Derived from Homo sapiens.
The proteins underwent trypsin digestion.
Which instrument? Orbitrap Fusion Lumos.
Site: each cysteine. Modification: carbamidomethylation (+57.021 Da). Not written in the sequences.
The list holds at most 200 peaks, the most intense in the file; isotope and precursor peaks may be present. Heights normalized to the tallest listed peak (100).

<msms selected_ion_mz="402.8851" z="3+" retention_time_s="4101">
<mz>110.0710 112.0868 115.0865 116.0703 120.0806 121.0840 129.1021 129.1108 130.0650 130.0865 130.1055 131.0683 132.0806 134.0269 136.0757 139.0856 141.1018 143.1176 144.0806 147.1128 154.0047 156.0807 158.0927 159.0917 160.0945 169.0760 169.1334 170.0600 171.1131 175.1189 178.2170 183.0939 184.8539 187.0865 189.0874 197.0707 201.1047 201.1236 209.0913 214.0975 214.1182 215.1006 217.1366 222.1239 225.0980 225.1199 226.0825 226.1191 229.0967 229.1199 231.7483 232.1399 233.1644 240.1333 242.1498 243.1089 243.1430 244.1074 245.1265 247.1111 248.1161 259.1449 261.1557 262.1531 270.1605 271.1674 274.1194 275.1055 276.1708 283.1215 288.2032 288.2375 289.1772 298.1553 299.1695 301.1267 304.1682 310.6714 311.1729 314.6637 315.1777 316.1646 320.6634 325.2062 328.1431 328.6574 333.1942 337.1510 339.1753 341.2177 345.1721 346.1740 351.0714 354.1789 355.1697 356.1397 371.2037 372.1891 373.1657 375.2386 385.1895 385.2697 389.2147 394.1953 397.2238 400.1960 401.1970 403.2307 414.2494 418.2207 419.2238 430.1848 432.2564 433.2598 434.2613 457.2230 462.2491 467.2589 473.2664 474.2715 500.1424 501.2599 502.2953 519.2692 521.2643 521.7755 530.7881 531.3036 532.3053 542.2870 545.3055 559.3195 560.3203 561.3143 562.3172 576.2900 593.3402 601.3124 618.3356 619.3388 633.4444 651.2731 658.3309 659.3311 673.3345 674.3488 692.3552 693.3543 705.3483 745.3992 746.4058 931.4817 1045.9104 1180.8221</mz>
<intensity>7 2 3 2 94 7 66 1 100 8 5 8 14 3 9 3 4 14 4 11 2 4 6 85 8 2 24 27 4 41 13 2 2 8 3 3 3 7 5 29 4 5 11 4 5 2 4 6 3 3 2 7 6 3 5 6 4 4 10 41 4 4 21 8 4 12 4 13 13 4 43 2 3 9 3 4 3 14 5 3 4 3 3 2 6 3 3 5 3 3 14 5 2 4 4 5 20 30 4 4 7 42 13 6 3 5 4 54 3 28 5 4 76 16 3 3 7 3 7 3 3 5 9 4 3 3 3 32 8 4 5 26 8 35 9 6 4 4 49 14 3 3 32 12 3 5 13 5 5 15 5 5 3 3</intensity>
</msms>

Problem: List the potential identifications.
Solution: FKWWGLQNK, 0.99

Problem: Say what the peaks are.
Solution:
120.0806: imm. F
159.0917: imm. W
129.1021: y1-H2O
372.1891: y3-NH3
559.3195: y5
261.1557: y2
371.2037: y3-H2O
745.3992: y6
389.2147: y3
276.1708: b2
147.1128: y1
502.2953: y4
160.0945: imm. W M+1
560.3203: y5 M+1
130.0865: y1-NH3
462.2491: b3
121.0840: imm. F M+1
501.2599: internal KWW
705.3483: b5
931.4817: y7
746.4058: y6 M+1
243.1430: y2-H2O
259.1449: b2-NH3
430.1848: internal WWG
299.1695: internal GLQ

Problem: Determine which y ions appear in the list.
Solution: y1, y2, y3, y4, y5, y6 and y7.

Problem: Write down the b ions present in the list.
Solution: b2, b3 and b5.

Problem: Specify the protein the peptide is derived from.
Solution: Phosphatidylinositol transfer protein alpha isoform (PITPNA, Q00169), residues 200 to 208.

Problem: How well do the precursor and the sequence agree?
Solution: The deviation from the calculated m/z of 402.8855 is -0.9 ppm.